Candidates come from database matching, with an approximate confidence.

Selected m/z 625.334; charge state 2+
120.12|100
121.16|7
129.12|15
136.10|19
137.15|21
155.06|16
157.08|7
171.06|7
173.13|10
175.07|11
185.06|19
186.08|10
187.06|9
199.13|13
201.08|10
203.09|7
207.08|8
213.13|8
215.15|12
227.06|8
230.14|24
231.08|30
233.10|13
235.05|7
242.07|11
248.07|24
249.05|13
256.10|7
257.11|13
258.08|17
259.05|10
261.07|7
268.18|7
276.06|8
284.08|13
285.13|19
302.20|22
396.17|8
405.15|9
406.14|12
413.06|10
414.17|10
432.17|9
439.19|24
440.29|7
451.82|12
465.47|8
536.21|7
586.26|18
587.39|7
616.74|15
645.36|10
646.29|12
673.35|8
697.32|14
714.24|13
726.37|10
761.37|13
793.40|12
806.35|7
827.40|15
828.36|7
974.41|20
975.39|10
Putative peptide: QFFLQFHFK(+8.01)
ID confidence: 99%
Mods: a heavy SILAC label on K9
Theoretical neutral mass: 1248.6535 Da
Explained intensity: 49%
From protein: Splicing factor 3A subunit 2 (SF3A2, Q15428)
Stretches of unproven order: Q1-F2
Peaks accounted for:
120.12|100 = imm F
121.16|7 = unassigned
129.12|15 = unassigned
136.10|19 = unassigned
137.15|21 = y1-H2O+
155.06|16 = y1+
157.08|7 = unassigned
171.06|7 = unassigned
173.13|10 = unassigned
175.07|11 = unassigned
185.06|19 = unassigned
186.08|10 = unassigned
187.06|9 = unassigned
199.13|13 = unassigned
201.08|10 = unassigned
203.09|7 = unassigned
207.08|8 = unassigned
213.13|8 = unassigned
215.15|12 = unassigned
227.06|8 = unassigned
230.14|24 = unassigned
231.08|30 = unassigned
233.10|13 = unassigned
235.05|7 = unassigned
242.07|11 = unassigned
248.07|24 = a2+
249.05|13 = unassigned
256.10|7 = unassigned
257.11|13 = unassigned
258.08|17 = b2-H2O+
259.05|10 = unassigned
261.07|7 = unassigned
268.18|7 = unassigned
276.06|8 = b2+
284.08|13 = y2-H2O+
285.13|19 = y2-NH3+
302.20|22 = y2+
396.17|8 = unassigned
405.15|9 = b3-H2O+
406.14|12 = b3-NH3+
413.06|10 = unassigned
414.17|10 = unassigned
432.17|9 = unassigned
439.19|24 = y3+
440.29|7 = y3+ iso1
451.82|12 = unassigned
465.47|8 = unassigned
536.21|7 = b4+
586.26|18 = y4+
587.39|7 = y4+ iso1
616.74|15 = unassigned
645.36|10 = unassigned
646.29|12 = b5-H2O+
673.35|8 = unassigned
697.32|14 = y5-NH3+
714.24|13 = y5+
726.37|10 = unassigned
761.37|13 = unassigned
793.40|12 = b6-H2O+
806.35|7 = unassigned
827.40|15 = y6+
828.36|7 = y6+ iso1
974.41|20 = y7+
975.39|10 = y7+ iso1

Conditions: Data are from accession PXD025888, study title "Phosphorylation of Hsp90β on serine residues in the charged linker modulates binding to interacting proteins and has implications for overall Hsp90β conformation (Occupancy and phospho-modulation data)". The sample analysed here came from Homo sapiens. These spectra were measured on Orbitrap Fusion. Fragment tolerance: 0.5 m/z.